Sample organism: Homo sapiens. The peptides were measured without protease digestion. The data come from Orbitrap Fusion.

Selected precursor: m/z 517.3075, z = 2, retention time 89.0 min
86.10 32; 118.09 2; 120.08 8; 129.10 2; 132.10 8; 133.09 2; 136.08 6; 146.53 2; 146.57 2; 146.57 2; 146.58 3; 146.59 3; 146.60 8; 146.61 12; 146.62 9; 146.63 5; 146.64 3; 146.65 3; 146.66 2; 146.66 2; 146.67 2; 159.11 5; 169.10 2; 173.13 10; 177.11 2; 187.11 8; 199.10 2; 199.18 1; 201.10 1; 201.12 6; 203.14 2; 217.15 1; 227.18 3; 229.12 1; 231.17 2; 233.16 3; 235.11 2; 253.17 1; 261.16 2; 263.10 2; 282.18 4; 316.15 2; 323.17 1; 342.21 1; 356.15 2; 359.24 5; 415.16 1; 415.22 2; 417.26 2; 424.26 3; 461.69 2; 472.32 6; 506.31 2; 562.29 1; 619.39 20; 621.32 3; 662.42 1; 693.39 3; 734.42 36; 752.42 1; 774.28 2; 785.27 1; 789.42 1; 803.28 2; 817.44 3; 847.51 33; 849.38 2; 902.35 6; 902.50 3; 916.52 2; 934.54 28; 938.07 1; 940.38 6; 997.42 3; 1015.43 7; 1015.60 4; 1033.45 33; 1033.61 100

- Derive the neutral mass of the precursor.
  A neutral mass of 1032.600 Da follows from (m/z − 1.00728) × 2.

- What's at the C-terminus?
  Leucine or isoleucine (L/I).

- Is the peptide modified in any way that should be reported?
  Modifications to report: none.

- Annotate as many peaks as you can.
  86.10 -> imm L/I; 120.08 -> imm F; 132.10 -> y1; 159.11 -> a2; 169.10 -> b2-18; 173.13 -> SL-28 internal; 187.11 -> b2; 201.12 -> SL internal; 203.14 -> y2; 229.12 -> LD internal; 233.16 -> FI-28 internal; 235.11 -> DF-28 internal; 261.16 -> FI internal; 263.10 -> DF internal; 282.18 -> b3-18; 316.15 -> SLD internal; 342.21 -> y3-17; 359.24 -> y3; 415.22 -> b4; 417.26 -> FIR internal; 424.26 -> y7(2+); 472.32 -> y4; 562.29 -> b5; 619.39 -> y5; 734.42 -> y6; 847.51 -> y7; 916.52 -> y8-18; 934.54 -> y8; 1033.61 -> parent

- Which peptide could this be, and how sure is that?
  1) VSLDFIRAI (confidence 0.99)

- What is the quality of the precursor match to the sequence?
  Error in ppm: +3.5 (calculated m/z 517.3057).